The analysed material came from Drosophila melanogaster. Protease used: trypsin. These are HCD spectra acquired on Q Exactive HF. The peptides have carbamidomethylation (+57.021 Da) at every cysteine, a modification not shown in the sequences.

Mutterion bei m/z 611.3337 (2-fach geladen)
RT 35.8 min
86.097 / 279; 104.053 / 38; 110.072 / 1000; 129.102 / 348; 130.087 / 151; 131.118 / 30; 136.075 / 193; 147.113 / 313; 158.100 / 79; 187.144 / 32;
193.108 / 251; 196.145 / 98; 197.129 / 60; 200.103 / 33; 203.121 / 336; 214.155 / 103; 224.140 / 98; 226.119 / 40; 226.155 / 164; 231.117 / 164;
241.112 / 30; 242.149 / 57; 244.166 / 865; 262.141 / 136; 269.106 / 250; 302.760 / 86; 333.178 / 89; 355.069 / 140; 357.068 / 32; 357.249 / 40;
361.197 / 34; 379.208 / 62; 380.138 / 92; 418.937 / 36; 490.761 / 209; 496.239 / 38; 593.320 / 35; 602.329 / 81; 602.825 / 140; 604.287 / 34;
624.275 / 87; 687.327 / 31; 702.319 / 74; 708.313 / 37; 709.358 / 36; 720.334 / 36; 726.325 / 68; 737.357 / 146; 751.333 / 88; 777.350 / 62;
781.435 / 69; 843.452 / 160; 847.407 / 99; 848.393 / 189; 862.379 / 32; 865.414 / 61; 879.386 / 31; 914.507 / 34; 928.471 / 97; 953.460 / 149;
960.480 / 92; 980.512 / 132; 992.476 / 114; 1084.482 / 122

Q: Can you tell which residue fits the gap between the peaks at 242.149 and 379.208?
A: Between the peaks lies a gap of 137.059, matching histidine (H), for which the residue mass is 137.059.

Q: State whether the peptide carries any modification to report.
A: No, none to report.

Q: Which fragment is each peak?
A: Imm-L/I = 86.097 | Imm-H = 110.072 | y1-H2O = 129.102 | y1-NH3 = 130.087 | y1 = 147.113 | a2 = 214.155 | b2-H2O = 224.140 | y2-H2O = 226.155 | b2 = 242.149 | y2 = 244.166 | y3 = 357.249 | b3-H2O = 361.197 | b3 = 379.208 | y10++ = 490.761 | p-H2O++ = 602.329 | p-NH3++ = 602.825 | a7 = 709.358 | b7-NH3 = 720.334 | b7 = 737.357 | b8-NH3 = 777.350 | y9 = 843.452 | b9-H2O = 847.407 | b9-NH3 = 848.393 | b9 = 865.414 | b10-H2O = 960.480 | y10 = 980.512

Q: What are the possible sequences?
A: QLHGDSVGALPK - confident, 99%

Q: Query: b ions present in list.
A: b2, b3, b7 and b9.

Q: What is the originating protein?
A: Large ribosomal subunit protein mL37 (CG6547-RA, B3DNM7), residues 322 to 333 (other genes whose proteins hold it: 1).

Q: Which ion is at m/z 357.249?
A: Identity of m/z 357.249: y3 - the last 3 residues (LPK), charge 1+.

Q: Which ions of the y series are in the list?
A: y1, y2, y3, y9 and y10.